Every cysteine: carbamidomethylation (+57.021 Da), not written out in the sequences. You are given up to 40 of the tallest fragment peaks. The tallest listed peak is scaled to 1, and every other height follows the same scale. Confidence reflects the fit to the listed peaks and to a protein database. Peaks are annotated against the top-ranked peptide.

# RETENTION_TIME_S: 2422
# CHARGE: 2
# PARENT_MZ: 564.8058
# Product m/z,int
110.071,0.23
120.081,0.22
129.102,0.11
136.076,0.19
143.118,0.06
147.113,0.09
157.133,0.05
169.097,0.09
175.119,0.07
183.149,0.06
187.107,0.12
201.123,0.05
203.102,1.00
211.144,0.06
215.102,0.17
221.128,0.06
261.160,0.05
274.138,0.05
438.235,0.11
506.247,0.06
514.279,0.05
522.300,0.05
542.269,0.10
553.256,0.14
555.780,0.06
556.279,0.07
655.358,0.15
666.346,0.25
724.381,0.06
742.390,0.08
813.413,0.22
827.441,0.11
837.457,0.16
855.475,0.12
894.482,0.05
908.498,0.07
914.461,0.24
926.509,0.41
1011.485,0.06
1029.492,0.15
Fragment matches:
m/z 203.102: y(2)
m/z 274.138: y(3)
m/z 724.381: y(7)
m/z 187.107: b(2)
m/z 542.269: b(5)
m/z 655.358: b(6)
m/z 742.390: b(7)
m/z 855.475: b(8)
m/z 926.509: b(9)
m/z 169.097: b(2)-H2O
m/z 837.457: b(8)-H2O
m/z 908.498: b(9)-H2O
m/z 514.279: a(5)
m/z 556.279: p-NH3++
m/z 201.123: int LS
m/z 110.071: Imm-H
m/z 120.081: Imm-F
Peptide: VSFAHLSLAPS 99%
Mods: none; Chemical formula: C52H81N13O15; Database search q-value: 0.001; Neutral mass: 1127.597 Da; Stretches of unproven order: V1-S2, F3-A4, P10-S11

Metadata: Recorded for this sample: run type: standard; material: synthetic tryptic peptide pool. Measured on Orbitrap Fusion ETD (HCD). The sample consists of synthetic peptides.